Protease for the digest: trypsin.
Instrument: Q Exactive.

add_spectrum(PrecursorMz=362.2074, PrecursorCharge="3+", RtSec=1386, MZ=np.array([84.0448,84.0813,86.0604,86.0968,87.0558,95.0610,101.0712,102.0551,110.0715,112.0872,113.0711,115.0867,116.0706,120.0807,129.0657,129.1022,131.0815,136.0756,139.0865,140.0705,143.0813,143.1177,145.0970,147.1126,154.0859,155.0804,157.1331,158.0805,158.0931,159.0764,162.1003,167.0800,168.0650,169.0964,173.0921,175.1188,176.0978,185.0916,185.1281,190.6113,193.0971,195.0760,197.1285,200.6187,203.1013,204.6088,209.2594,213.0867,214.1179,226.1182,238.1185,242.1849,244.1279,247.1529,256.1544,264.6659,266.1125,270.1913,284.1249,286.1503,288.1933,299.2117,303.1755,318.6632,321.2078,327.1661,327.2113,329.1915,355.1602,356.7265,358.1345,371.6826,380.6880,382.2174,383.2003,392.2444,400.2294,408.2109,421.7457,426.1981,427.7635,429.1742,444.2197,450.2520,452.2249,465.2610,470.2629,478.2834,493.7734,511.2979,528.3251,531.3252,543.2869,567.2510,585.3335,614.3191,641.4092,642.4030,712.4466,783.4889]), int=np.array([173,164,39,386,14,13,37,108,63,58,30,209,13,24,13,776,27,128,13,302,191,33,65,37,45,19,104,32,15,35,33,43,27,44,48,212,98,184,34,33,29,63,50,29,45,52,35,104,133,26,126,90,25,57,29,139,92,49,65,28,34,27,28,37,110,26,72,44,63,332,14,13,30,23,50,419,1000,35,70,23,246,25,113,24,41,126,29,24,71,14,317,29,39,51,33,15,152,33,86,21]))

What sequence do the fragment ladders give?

Converting the precursor at m/z 362.2074 (3+) to neutral mass gives 1083.600 Da.

We read the y series from the C-terminus, starting from water plus a proton (19.018):
y1 175.1188: +156.1010 = R
y2 303.1755: +128.0567 = Q
y3 400.2294: +97.0539 = P
y4 528.3251: +128.0957 = K
y5 641.4092: +113.0841 = L/I
y6 712.4466: +71.0374 = A
y7 783.4889: +71.0423 = A
End of the y ladder to MH+: 301.12 = possibly D + W (order not shown)

Together the steps give [gap 301.12]AALKPQR, with each open stretch written as its mass. Mass does not tell L from I, so L stands for either.

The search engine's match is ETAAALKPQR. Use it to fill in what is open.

The gap of 301.12 is ETA, calculated 301.127.
Peptide mass: 1083.604 Da (calculated).

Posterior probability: 99%
Annotation: 84.0448 (immonium E-H2O); 84.0813 (immonium K-NH3); 86.0968 (immonium L/I); 101.0712 (immonium Q); 102.0551 (a1); 112.0872 (immonium R-NH3); 115.0867 (internal-AA-CO); 143.0813 (internal-AA); 145.0970 (internal-TA-CO); 155.0804 (internal-TA-H2O); 157.1331 (internal-AL-CO); 158.0931 (y1-NH3); 173.0921 (internal-TA); 175.1188 (y1); 185.1281 (internal-AL); 200.6187 (y3 2+); 203.1013 (a2); 213.0867 (b2-H2O); 214.1179 (internal-AAA); 226.1182 (internal-PQ); 242.1849 (internal-LK); 244.1279 (internal-TAA); 256.1544 (y4-NH3 2+); 264.6659 (y4 2+); 284.1249 (b3-H2O); 286.1503 (y2-NH3); 303.1755 (y2); 321.2078 (y5 2+); 355.1602 (b4-H2O); 356.7265 (y6 2+); 382.2174 (y3-H2O); 383.2003 (y3-NH3); 392.2444 (y7 2+); 400.2294 (y3); 426.1981 (b5-H2O); 427.7635 (y8 2+); 478.2834 (y9 2+); 511.2979 (y4-NH3); 528.3251 (y4); 641.4092 (y5); 712.4466 (y6); 783.4889 (y7)